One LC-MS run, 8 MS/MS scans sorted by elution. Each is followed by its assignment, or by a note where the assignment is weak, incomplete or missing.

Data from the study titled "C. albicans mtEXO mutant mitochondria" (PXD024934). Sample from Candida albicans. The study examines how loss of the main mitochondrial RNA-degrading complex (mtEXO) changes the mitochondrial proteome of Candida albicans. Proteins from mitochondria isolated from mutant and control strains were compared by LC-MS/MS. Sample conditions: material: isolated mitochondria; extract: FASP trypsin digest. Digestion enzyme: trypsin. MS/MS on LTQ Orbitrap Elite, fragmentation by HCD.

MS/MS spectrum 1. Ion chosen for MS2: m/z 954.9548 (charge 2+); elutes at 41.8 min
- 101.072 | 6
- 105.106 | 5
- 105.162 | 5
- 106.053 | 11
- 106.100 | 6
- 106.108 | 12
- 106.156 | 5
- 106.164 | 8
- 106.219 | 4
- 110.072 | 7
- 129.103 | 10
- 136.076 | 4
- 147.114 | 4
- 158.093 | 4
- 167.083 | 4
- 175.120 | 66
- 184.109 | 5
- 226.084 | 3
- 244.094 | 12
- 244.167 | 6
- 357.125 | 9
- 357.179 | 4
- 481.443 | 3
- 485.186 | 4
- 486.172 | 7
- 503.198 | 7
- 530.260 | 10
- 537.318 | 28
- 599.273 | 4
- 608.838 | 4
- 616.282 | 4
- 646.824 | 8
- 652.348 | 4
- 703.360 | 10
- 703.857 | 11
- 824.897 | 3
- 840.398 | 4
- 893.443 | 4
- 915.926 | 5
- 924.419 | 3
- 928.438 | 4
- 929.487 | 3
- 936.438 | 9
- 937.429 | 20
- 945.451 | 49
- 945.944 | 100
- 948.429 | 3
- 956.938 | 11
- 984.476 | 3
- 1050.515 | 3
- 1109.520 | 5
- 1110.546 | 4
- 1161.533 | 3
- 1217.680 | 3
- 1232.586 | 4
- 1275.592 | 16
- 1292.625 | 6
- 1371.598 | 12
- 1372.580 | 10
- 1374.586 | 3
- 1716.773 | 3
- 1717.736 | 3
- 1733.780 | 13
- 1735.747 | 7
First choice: QMNELPEEERDAYKR isolated at M+1 (prob. 0.85)
Ion assignments: y1 (175.120), y4 (537.318), y5 (652.348), y10 (1292.625), y10(2+) (646.824), y11(2+) (703.360), y13(2+) (824.897), b4 (503.198), b5 (616.282), b11 (1371.598), b14 (1733.780), y1-NH3 (158.093), y10-NH3 (1275.592), b3-NH3 (357.125), b4-H2O (485.186), b4-NH3 (486.172), b14-NH3 (1716.773), a1 (101.072), precursor-H2O(2+) (945.451), precursor-NH3(2+) (945.944), NE-H2O internal (226.084), NE internal (244.094), NEL internal (357.179), imm. Y (136.076), y11(2+) 13C (703.857)

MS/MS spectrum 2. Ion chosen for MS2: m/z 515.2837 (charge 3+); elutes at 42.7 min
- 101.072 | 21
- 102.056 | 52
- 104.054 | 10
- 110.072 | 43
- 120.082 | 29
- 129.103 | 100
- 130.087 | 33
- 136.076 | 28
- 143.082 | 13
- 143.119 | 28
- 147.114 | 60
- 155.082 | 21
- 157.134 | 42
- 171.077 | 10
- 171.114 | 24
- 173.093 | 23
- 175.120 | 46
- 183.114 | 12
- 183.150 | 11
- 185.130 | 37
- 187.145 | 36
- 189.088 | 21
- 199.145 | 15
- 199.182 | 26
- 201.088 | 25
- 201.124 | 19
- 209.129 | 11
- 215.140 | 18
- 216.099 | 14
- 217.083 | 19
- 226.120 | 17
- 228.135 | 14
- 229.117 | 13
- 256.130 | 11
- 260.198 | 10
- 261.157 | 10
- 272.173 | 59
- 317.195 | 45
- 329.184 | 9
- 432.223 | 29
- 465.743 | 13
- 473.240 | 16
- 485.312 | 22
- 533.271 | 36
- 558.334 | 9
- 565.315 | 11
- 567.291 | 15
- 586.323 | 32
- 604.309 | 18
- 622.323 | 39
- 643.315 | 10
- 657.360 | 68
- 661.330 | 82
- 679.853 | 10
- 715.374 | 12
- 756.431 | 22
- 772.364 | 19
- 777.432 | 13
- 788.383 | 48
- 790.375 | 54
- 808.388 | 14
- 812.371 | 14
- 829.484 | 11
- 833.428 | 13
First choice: IALNTNKPGDDGSLK isolated at M+1 (prob. 0.70)
Ion assignments: y1 (147.114), y2 (260.198), y8 (788.383), y13(2+) (679.853), y14(2+) (715.374), b2 (185.130), y1-H2O (129.103), y1-NH3 (130.087), a2 (157.134)

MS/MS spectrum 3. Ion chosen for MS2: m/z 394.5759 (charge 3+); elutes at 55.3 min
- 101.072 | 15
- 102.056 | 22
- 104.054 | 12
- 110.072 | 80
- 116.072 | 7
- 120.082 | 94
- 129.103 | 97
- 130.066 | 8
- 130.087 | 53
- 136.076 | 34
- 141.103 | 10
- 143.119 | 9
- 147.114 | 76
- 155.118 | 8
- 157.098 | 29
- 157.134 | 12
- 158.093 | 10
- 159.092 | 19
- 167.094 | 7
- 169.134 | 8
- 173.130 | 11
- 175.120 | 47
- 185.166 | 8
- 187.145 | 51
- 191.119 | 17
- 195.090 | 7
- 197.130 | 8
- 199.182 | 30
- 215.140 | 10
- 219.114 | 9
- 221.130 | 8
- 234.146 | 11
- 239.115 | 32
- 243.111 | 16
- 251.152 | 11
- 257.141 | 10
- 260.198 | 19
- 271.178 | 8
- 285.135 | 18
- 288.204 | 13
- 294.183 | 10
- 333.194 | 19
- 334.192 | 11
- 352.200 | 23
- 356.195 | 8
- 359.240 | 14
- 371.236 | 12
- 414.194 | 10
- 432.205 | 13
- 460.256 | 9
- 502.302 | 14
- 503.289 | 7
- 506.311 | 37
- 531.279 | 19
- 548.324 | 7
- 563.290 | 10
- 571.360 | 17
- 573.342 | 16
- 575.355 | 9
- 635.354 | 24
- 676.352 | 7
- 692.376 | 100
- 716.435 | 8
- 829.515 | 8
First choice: LTHITLNQIK isolated at M+1 (prob. 0.99)
Ion assignments: y1 (147.114), y2 (260.198), y4 (502.302), y6 (716.435), y7 (829.515), b2 (215.140), b3 (352.200), y1-H2O (129.103), y1-NH3 (130.087), b2-H2O (197.130), b3-H2O (334.192), b5-H2O (548.324), a2 (187.145), LNQ internal (356.195), imm. Q (101.072), imm. H (110.072)

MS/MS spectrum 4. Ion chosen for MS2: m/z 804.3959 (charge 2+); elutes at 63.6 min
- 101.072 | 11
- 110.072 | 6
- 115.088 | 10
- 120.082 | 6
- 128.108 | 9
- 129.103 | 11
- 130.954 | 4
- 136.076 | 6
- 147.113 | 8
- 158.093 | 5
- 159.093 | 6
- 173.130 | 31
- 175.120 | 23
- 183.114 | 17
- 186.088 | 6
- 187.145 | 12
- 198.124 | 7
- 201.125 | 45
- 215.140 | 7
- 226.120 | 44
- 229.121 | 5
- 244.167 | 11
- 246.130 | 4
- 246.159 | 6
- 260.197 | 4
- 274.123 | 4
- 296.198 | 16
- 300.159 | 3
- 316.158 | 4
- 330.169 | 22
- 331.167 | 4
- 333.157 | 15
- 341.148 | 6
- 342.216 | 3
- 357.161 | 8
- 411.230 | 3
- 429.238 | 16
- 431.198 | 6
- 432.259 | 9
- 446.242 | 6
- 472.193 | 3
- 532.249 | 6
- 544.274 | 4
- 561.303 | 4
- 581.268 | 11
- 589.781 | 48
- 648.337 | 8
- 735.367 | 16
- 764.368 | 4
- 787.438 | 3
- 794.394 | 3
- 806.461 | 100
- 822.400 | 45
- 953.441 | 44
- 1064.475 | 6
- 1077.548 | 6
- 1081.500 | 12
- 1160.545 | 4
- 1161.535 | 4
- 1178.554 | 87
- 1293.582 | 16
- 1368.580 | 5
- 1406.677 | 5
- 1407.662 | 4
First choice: VTLDPQMSSSESVAR isolated at M+1 (prob. 0.99)
Ion assignments: y1 (175.120), y2 (246.159), y4 (432.259), y5 (561.303), y6 (648.337), y7 (735.367), y8 (822.400), y9 (953.441), y10 (1081.500), y11 (1178.554), y11(2+) (589.781), y12 (1293.582), y13 (1406.677), b2 (201.125), b4 (429.238), y1-NH3 (158.093), y5-NH3 (544.274), y10-NH3 (1064.475), y10-H2O(2+) (532.249), y11-H2O (1160.545), y11-NH3 (1161.535), y11-NH3(2+) (581.268), b2-H2O (183.114), b3-H2O (296.198), b4-H2O (411.230), a2 (173.130), TL-CO internal (187.145), PQ-CO internal (198.124), TL internal (215.140), PQ internal (226.120), LD internal (229.121), TLD internal (330.169), DPQ internal (341.148), PQM internal (357.161), imm. Q (101.072)

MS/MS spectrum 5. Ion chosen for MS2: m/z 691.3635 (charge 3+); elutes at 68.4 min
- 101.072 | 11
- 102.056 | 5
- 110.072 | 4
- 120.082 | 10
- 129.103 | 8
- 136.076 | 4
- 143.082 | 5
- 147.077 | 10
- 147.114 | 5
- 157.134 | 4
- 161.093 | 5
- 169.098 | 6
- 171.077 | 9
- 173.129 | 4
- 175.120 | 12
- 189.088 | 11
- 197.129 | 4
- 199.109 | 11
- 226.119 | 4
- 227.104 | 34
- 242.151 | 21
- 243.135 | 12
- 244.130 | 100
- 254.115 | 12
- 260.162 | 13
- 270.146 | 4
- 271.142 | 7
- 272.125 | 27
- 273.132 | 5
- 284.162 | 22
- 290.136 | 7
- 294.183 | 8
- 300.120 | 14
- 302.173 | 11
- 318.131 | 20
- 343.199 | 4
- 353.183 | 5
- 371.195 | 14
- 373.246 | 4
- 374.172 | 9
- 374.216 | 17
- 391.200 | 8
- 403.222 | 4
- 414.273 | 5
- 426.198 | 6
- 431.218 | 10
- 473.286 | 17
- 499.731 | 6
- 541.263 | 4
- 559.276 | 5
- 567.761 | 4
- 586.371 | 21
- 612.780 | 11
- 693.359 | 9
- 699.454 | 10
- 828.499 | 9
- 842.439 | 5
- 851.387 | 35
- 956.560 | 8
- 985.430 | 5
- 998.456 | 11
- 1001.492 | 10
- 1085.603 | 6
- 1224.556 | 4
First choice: TSTVPATSNQEQEILVAQR (prob. 0.99)
Ion assignments: y1 (175.120), y3 (374.216), y4 (473.286), y5 (586.371), y6 (699.454), y7 (828.499), y8 (956.560), y9 (1085.603), y15(2+) (842.439), b2 (189.088), b3 (290.136), b2-H2O (171.077), b3-H2O (272.125), b4-H2O (371.195), a2 (161.093), PAT internal (270.146), ATSN internal (374.172), imm. Q (101.072), imm. E (102.056)

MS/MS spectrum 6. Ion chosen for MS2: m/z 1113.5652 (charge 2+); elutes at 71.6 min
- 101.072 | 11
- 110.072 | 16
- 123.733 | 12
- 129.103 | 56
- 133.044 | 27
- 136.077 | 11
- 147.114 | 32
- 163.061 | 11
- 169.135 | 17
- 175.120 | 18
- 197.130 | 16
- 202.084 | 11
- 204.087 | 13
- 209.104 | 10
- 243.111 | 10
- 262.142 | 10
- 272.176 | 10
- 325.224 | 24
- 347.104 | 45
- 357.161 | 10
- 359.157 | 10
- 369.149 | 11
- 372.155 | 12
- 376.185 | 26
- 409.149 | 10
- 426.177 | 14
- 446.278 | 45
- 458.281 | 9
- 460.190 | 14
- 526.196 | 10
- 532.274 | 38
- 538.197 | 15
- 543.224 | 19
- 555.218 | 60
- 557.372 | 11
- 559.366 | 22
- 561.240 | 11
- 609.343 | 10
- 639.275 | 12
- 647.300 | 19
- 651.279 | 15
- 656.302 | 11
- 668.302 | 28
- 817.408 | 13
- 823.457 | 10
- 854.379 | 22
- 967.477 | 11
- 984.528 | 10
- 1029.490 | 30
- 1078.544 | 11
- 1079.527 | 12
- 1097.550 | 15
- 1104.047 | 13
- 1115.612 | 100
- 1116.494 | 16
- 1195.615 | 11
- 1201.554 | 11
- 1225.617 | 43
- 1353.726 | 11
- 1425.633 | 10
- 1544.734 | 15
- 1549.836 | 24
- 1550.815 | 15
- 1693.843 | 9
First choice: DAC(+57.02)ITNPVKPVPDAVDGVNDK isolated at M+2 (prob. 0.90)
Ion assignments: y1 (147.114), y2 (262.142), y3 (376.185), y5 (532.274), y6 (647.300), y8 (817.408), y10 (1029.490), y12 (1225.617), y13 (1353.726), y15 (1549.836), b3 (347.104), b4 (460.190), b5 (561.240), b11 (1195.615), y1-H2O (129.103), y3-NH3 (359.157), b5-H2O (543.224), b8-NH3 (854.379), b10-H2O (1078.544), b10-NH3 (1079.527), precursor-NH3(2+) (1104.047), PVK internal (325.224), imm. C(cam) (133.044)

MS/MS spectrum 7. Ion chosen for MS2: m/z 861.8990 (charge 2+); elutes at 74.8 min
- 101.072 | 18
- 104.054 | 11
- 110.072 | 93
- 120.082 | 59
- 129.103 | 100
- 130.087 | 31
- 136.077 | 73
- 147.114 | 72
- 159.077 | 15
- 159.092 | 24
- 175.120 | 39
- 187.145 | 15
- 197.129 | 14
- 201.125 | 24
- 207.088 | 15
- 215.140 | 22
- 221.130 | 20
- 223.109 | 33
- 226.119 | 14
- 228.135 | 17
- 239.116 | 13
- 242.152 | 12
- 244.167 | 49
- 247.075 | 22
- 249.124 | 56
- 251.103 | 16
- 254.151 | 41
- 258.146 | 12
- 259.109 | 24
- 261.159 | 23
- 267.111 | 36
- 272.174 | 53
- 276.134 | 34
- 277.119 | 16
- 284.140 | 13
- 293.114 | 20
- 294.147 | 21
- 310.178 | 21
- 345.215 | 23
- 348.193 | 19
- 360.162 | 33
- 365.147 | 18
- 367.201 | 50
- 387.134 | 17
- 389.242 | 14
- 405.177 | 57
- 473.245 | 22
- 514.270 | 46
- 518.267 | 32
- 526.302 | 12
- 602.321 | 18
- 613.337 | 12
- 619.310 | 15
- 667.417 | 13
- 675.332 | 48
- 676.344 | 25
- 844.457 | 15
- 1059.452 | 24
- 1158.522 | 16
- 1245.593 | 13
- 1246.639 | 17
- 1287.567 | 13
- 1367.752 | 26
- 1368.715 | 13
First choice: ASLYEVC(+57.02)SHPWMNK isolated at M+1 (prob. 0.99)
Ion assignments: y1 (147.114), y2 (261.159), y5 (675.332), y8 (1059.452), y9 (1158.522), y10 (1287.567), b2 (159.077), y1-H2O (129.103), y1-NH3 (130.087), b3-H2O (254.151), a3 (244.167), imm. M (104.054), imm. H (110.072), imm. Y (136.077), imm. W (159.092)

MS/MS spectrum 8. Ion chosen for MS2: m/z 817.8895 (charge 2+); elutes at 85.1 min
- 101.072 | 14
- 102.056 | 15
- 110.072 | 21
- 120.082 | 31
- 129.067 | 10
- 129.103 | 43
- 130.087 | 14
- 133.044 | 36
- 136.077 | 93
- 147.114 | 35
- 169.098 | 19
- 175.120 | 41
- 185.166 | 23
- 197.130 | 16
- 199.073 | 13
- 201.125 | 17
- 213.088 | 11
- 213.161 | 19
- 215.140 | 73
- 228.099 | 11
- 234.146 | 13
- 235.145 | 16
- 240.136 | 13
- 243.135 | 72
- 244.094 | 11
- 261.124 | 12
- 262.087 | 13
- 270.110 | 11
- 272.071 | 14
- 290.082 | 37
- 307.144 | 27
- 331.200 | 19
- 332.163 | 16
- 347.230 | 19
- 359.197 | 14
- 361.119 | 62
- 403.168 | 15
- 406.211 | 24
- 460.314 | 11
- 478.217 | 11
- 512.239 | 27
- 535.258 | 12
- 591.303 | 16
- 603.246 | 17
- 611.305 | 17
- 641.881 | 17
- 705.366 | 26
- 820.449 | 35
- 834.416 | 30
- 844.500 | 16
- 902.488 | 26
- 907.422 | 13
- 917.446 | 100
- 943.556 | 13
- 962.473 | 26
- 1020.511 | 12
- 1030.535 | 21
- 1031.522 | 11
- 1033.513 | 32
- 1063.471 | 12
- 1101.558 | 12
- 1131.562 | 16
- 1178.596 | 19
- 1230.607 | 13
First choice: LEC(+57.02)EALPDGLEVC(+57.02)K isolated at M+2 (prob. 0.99)
Ion assignments: y1 (147.114), y2 (307.144), y3 (406.211), y4 (535.258), y6 (705.366), y8 (917.446), y9 (1030.535), y10 (1101.558), y11 (1230.607), b2 (243.135), b3 (403.168), b5 (603.246), y1-H2O (129.103), y1-NH3 (130.087), a2 (215.140), PDG internal (270.110), C(+57.02)EA internal (361.119), PDGLE internal (512.239), PDGLEV internal (611.305), imm. E (102.056), imm. C(cam) (133.044)